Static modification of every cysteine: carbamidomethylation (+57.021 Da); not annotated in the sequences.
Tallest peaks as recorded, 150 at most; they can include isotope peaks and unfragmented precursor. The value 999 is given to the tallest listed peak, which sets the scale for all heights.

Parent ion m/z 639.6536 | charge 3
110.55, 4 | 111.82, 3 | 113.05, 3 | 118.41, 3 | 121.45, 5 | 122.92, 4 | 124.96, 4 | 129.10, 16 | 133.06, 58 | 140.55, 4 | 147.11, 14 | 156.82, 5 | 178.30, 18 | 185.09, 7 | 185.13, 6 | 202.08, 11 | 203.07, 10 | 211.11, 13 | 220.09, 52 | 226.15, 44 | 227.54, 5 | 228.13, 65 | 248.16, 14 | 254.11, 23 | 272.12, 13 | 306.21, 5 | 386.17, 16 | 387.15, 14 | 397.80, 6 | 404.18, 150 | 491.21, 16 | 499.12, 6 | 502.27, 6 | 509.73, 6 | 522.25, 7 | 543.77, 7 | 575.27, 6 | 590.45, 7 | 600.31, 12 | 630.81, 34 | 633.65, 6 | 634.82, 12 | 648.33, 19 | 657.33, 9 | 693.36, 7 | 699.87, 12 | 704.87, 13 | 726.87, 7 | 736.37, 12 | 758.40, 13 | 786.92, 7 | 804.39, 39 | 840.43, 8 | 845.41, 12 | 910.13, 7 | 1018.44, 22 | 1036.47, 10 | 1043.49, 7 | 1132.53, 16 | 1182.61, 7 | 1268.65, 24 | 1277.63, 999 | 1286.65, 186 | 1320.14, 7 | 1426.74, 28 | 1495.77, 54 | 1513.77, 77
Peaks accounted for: y1 (133.06); y2-H2O (202.08); y2-NH3 (203.07); b2-NH3 (211.11); y2 (220.09); b2 (228.13); AAE-H2O internal (254.11); AAE internal (272.12); y4-H2O (386.17); y4-NH3 (387.15); y4 (404.18); y5 (491.21); precursor-H2O^3 (633.65); b13-H2O^2 (648.33); b13^2 (657.33); b14-H2O^2 (704.87); b17-H2O^2 (840.43); y17^2 (845.41); b14 (1426.74); b15-H2O (1495.77); b15 (1513.77)
Assignment: VQPKPPHGAAENSLSPSSN
Probability: 90%
Modified residues: none
Elemental formula: C81H129N25O29
Calculated mass: 1915.9388 Da
Explained intensity: 29%
Protein's organism: Homo sapiens
Order not fixed by the main ion series: V1-Q2, P3-S13, P16-S17

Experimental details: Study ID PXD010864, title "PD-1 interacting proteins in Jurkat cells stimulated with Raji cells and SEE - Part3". Sample: Homo sapiens. Recorded for this sample: strain: Jurkat T cells with Raji B cells; material: cell lysate; extract: Strep-Tactin affinity purification of PD-1 complexes. Digestion: trypsin. Analysis was carried out on Orbitrap Fusion Lumos. Where isotope peaks gave a fragment's charge, it was converted to its singly charged m/z.